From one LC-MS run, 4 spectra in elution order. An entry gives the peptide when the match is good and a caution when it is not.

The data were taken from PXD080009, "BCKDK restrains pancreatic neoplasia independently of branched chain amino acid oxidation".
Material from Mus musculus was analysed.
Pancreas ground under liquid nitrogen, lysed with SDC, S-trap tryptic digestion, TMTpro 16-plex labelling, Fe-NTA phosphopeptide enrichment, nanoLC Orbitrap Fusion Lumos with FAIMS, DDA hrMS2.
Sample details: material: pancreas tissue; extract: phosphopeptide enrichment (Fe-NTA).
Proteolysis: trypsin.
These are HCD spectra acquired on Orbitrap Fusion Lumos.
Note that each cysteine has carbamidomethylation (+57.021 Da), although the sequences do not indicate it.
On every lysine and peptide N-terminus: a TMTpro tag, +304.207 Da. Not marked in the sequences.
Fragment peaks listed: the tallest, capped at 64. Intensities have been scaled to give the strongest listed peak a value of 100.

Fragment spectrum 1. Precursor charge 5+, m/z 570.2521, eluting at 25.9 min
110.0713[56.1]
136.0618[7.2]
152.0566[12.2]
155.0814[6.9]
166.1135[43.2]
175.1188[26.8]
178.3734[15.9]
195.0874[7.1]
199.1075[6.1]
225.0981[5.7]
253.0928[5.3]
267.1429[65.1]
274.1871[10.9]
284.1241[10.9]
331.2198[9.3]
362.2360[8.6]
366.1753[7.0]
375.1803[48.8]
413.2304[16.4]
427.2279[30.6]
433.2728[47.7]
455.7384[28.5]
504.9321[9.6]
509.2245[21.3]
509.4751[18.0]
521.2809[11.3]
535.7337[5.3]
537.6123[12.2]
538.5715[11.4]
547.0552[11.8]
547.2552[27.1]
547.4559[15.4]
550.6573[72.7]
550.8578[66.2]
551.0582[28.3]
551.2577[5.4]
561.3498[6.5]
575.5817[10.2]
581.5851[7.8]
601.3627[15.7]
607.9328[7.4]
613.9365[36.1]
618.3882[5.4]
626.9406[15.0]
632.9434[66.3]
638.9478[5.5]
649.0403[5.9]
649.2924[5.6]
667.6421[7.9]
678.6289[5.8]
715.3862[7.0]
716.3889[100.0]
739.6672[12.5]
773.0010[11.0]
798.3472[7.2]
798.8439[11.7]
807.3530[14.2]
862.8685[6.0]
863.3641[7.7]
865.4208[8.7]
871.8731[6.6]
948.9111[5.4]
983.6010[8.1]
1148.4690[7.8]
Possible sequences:
* GAPADHGPEGSGGERHS[+79.9663]DTDSDRR, probability 0.70
* GAPADHGPEGSGGERHSDT[+79.9663]DSDRR, probability 0.20
* GAPADHGPEGS[+79.9663]GGERHSDTDSDRR, probability 0.05
Same sequence; the site is what is uncertain.
Protein's organism: Mus musculus
Annotation, assuming the first:
110.0713[56.1] [imm H]
136.0618[7.2] [unassigned]
152.0566[12.2] [unassigned]
155.0814[6.9] [int. GP]
166.1135[43.2] [y2++]
175.1188[26.8] [y1+]
178.3734[15.9] [unassigned]
195.0874[7.1] [int. HG]
199.1075[6.1] [unassigned]
225.0981[5.7] [int. DH-CO]
253.0928[5.3] [int. DH]
267.1429[65.1] [y4++]
274.1871[10.9] [unassigned]
284.1241[10.9] [int. PAD]
331.2198[9.3] [y2+]
362.2360[8.6] [b1+]
366.1753[7.0] [y6-H2O++]
375.1803[48.8] [y6++]
413.2304[16.4] [unassigned]
427.2279[30.6] [b6++]
433.2728[47.7] [b2+]
455.7384[28.5] [b7++]
504.9321[9.6] [unassigned]
509.2245[21.3] [unassigned]
509.4751[18.0] [unassigned]
521.2809[11.3] [unassigned]
535.7337[5.3] [y9-H3PO4++]
537.6123[12.2] [unassigned]
538.5715[11.4] [unassigned]
547.0552[11.8] [unassigned]
547.2552[27.1] [unassigned]
547.4559[15.4] [unassigned]
550.6573[72.7] [precursor-H3PO4^5]
550.8578[66.2] [precursor-H3PO4^5 isotope]
551.0582[28.3] [precursor-H3PO4^5 2nd isotope]
551.2577[5.4] [precursor-H3PO4^5 3rd isotope]
561.3498[6.5] [unassigned]
575.5817[10.2] [unassigned]
581.5851[7.8] [unassigned]
601.3627[15.7] [b4+]
607.9328[7.4] [unassigned]
613.9365[36.1] [unassigned]
618.3882[5.4] [unassigned]
626.9406[15.0] [unassigned]
632.9434[66.3] [unassigned]
638.9478[5.5] [unassigned]
649.0403[5.9] [unassigned]
649.2924[5.6] [unassigned]
667.6421[7.9] [unassigned]
678.6289[5.8] [unassigned]
715.3862[7.0] [unassigned]
716.3889[100.0] [b5+]
739.6672[12.5] [unassigned]
773.0010[11.0] [unassigned]
798.3472[7.2] [unassigned]
798.8439[11.7] [unassigned]
807.3530[14.2] [y15-H3PO4++]
862.8685[6.0] [unassigned]
863.3641[7.7] [unassigned]
865.4208[8.7] [unassigned]
871.8731[6.6] [y16-H3PO4++]
948.9111[5.4] [y18-H3PO4++]
983.6010[8.1] [unassigned]
1148.4690[7.8] [unassigned]

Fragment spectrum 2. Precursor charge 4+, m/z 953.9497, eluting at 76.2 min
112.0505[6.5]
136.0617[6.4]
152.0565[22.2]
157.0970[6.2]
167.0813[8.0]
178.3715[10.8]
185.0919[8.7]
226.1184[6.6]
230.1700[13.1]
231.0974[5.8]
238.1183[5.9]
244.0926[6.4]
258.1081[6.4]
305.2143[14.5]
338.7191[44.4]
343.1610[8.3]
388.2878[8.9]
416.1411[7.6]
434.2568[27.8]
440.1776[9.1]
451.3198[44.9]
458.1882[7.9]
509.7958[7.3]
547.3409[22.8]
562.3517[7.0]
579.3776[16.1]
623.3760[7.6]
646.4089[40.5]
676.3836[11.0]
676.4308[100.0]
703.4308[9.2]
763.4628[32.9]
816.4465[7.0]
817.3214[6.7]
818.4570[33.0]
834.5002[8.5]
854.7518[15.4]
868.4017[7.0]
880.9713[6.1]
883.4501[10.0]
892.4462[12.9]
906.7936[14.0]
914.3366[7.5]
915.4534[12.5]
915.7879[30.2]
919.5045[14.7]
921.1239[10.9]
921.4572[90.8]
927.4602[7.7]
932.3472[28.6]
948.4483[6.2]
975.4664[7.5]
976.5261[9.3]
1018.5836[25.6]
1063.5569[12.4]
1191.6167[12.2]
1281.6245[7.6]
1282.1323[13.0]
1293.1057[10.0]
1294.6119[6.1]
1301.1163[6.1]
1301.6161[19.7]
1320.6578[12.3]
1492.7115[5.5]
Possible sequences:
* ELVGDTGSQEGDNEQPSGSETEEDPSASPQK, probability 0.99
Intensity explained: 57%; Protein's organism: Mus musculus
Annotation:
112.0505[6.5] [unassigned]
136.0617[6.4] [unassigned]
152.0565[22.2] [unassigned]
157.0970[6.2] [int. VG]
167.0813[8.0] [int. PS-H2O]
178.3715[10.8] [unassigned]
185.0919[8.7] [int. PS]
226.1184[6.6] [int. QP]
230.1700[13.1] [unassigned]
231.0974[5.8] [int. ET]
238.1183[5.9] [unassigned]
244.0926[6.4] [int. NE]
258.1081[6.4] [int. QE]
305.2143[14.5] [intact tag]
338.7191[44.4] [y3++]
343.1610[8.3] [int. PSAS]
388.2878[8.9] [unassigned]
416.1411[7.6] [int. EGDN]
434.2568[27.8] [b1+]
440.1776[9.1] [unassigned]
451.3198[44.9] [y1+]
458.1882[7.9] [int. PSGSE]
509.7958[7.3] [y7++]
547.3409[22.8] [b2+]
562.3517[7.0] [y2-NH3+]
579.3776[16.1] [y2+]
623.3760[7.6] [unassigned]
646.4089[40.5] [b3+]
676.3836[11.0] [unassigned]
676.4308[100.0] [y3+]
703.4308[9.2] [b4+]
763.4628[32.9] [y4+]
816.4465[7.0] [unassigned]
817.3214[6.7] [unassigned]
818.4570[33.0] [b5+]
834.5002[8.5] [y5+]
854.7518[15.4] [unassigned]
868.4017[7.0] [unassigned]
880.9713[6.1] [unassigned]
883.4501[10.0] [unassigned]
892.4462[12.9] [unassigned]
906.7936[14.0] [unassigned]
914.3366[7.5] [unassigned]
915.4534[12.5] [unassigned]
915.7879[30.2] [unassigned]
919.5045[14.7] [b6+]
921.1239[10.9] [unassigned]
921.4572[90.8] [unassigned]
927.4602[7.7] [unassigned]
932.3472[28.6] [unassigned]
948.4483[6.2] [unassigned]
975.4664[7.5] [y16++]
976.5261[9.3] [b7+]
1018.5836[25.6] [y7+]
1063.5569[12.4] [b8+]
1191.6167[12.2] [b9+]
1281.6245[7.6] [unassigned]
1282.1323[13.0] [unassigned]
1293.1057[10.0] [unassigned]
1294.6119[6.1] [unassigned]
1301.1163[6.1] [unassigned]
1301.6161[19.7] [unassigned]
1320.6578[12.3] [b10+]
1492.7115[5.5] [b12+]

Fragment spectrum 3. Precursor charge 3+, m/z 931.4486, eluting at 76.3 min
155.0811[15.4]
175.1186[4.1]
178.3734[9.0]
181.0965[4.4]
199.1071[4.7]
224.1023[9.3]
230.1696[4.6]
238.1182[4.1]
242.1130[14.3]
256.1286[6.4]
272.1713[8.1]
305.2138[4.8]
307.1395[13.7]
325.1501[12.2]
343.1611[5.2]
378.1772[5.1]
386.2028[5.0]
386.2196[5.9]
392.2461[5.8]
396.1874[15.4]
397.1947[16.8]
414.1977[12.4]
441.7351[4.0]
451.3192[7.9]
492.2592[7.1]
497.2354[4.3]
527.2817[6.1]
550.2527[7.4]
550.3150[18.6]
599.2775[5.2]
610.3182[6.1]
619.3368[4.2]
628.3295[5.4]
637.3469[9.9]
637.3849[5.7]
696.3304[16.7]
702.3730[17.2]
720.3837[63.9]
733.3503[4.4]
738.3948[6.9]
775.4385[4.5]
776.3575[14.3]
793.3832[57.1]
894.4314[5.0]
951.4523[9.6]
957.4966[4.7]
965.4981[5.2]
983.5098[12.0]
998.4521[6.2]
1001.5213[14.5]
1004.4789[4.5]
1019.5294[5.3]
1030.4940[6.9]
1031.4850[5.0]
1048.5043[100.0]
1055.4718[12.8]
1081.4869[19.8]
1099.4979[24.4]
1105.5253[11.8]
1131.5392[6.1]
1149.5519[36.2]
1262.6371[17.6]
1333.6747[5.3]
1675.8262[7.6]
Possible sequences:
* SGTST[+79.9663]PTTPGSTAITPGTPPSYSSR, probability 0.55
* SGTSTPTT[+79.9663]PGSTAITPGTPPSYSSR, probability 0.20
* SGTSTPT[+79.9663]TPGSTAITPGTPPSYSSR, probability 0.20
Same sequence; the site is what is uncertain.
Protein's organism: Mus musculus
Annotation, assuming the first:
155.0811[15.4] [int. PG]
175.1186[4.1] [y1+]
178.3734[9.0] [unassigned]
181.0965[4.4] [int. PT-H2O]
199.1071[4.7] [int. PT]
224.1023[9.3] [int. PGS-H2O]
230.1696[4.6] [unassigned]
238.1182[4.1] [int. TPG-H2O]
242.1130[14.3] [int. PGS]
256.1286[6.4] [int. TPG]
272.1713[8.1] [unassigned]
305.2138[4.8] [intact tag]
307.1395[13.7] [unassigned]
325.1501[12.2] [unassigned]
343.1611[5.2] [int. TPGS]
378.1772[5.1] [unassigned]
386.2028[5.0] [unassigned]
386.2196[5.9] [unassigned]
392.2461[5.8] [b1+]
396.1874[15.4] [unassigned]
397.1947[16.8] [y7++]
414.1977[12.4] [int. PGSTA]
441.7351[4.0] [unassigned]
451.3192[7.9] [unassigned]
492.2592[7.1] [unassigned]
497.2354[4.3] [unassigned]
527.2817[6.1] [int. PGSTAI]
550.2527[7.4] [unassigned]
550.3150[18.6] [b3+]
599.2775[5.2] [y5+]
610.3182[6.1] [unassigned]
619.3368[4.2] [b4-H2O+]
628.3295[5.4] [unassigned]
637.3469[9.9] [b4+]
637.3849[5.7] [unassigned]
696.3304[16.7] [y6+]
702.3730[17.2] [unassigned]
720.3837[63.9] [b5-H3PO4+]
733.3503[4.4] [unassigned]
738.3948[6.9] [unassigned]
775.4385[4.5] [unassigned]
776.3575[14.3] [y7-NH3+]
793.3832[57.1] [y7+]
894.4314[5.0] [y8+]
951.4523[9.6] [y9+]
957.4966[4.7] [unassigned]
965.4981[5.2] [unassigned]
983.5098[12.0] [unassigned]
998.4521[6.2] [b7-H2O+]
1001.5213[14.5] [unassigned]
1004.4789[4.5] [unassigned]
1019.5294[5.3] [b8-H3PO4+]
1030.4940[6.9] [y10-H2O+]
1031.4850[5.0] [y10-NH3+]
1048.5043[100.0] [y10+]
1055.4718[12.8] [unassigned]
1081.4869[19.8] [unassigned]
1099.4979[24.4] [b8-H2O+]
1105.5253[11.8] [unassigned]
1131.5392[6.1] [y11-H2O+]
1149.5519[36.2] [y11+]
1262.6371[17.6] [y12+]
1333.6747[5.3] [y13+]
1675.8262[7.6] [y17+]

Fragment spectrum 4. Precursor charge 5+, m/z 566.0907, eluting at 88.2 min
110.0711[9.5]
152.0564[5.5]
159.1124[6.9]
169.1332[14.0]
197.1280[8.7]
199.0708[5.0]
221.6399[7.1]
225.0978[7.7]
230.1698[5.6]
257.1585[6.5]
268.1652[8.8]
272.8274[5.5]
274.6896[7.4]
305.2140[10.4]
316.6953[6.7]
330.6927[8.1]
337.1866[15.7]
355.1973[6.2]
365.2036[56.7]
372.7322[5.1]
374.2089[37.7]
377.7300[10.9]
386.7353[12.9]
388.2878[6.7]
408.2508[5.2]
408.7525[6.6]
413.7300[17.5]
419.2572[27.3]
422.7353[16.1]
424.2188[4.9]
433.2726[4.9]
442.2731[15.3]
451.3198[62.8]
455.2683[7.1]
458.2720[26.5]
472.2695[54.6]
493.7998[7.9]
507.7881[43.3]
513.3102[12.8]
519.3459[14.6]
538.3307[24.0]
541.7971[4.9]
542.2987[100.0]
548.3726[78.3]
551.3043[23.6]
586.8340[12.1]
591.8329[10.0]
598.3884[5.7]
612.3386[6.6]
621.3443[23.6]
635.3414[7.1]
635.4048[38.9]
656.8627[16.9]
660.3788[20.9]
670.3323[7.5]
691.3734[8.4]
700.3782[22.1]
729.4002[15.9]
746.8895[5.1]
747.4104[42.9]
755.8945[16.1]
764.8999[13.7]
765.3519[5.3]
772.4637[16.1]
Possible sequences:
* HAFSPVASVESAS[+79.9663]GETLHSPK, probability 0.95
Intensity explained: 78%; Protein's organism: Mus musculus
Annotation:
110.0711[9.5] [imm H]
152.0564[5.5] [unassigned]
159.1124[6.9] [unassigned]
169.1332[14.0] [int. PV-CO]
197.1280[8.7] [int. PV]
199.0708[5.0] [unassigned]
221.6399[7.1] [b1++]
225.0978[7.7] [int. HS]
230.1698[5.6] [unassigned]
257.1585[6.5] [b2++]
268.1652[8.8] [int. PVA]
272.8274[5.5] [unassigned]
274.6896[7.4] [y2++]
305.2140[10.4] [intact tag]
316.6953[6.7] [unassigned]
330.6927[8.1] [b3++]
337.1866[15.7] [unassigned]
355.1973[6.2] [int. SPVA]
365.2036[56.7] [b4-H2O++]
372.7322[5.1] [unassigned]
374.2089[37.7] [b4++]
377.7300[10.9] [y4-H2O++]
386.7353[12.9] [y4++]
388.2878[6.7] [unassigned]
408.2508[5.2] [unassigned]
408.7525[6.6] [unassigned]
413.7300[17.5] [b5-H2O++]
419.2572[27.3] [unassigned]
422.7353[16.1] [b5++]
424.2188[4.9] [unassigned]
433.2726[4.9] [unassigned]
442.2731[15.3] [b1+]
451.3198[62.8] [y1+]
455.2683[7.1] [unassigned]
458.2720[26.5] [unassigned]
472.2695[54.6] [b6++]
493.7998[7.9] [y6++]
507.7881[43.3] [b7++]
513.3102[12.8] [b2+]
519.3459[14.6] [unassigned]
538.3307[24.0] [unassigned]
541.7971[4.9] [unassigned]
542.2987[100.0] [b8-H2O++]
548.3726[78.3] [y2+]
551.3043[23.6] [b8++]
586.8340[12.1] [y8++]
591.8329[10.0] [b9-H2O++]
598.3884[5.7] [unassigned]
612.3386[6.6] [unassigned]
621.3443[23.6] [y9-H3PO4++]
635.3414[7.1] [unassigned]
635.4048[38.9] [y3+]
656.8627[16.9] [y10-H3PO4++]
660.3788[20.9] [b3+]
670.3323[7.5] [y9++]
691.3734[8.4] [unassigned]
700.3782[22.1] [y11-H3PO4++]
729.4002[15.9] [b4-H2O+]
746.8895[5.1] [unassigned]
747.4104[42.9] [b4+]
755.8945[16.1] [unassigned]
764.8999[13.7] [y12-H3PO4++]
765.3519[5.3] [unassigned]
772.4637[16.1] [y4+]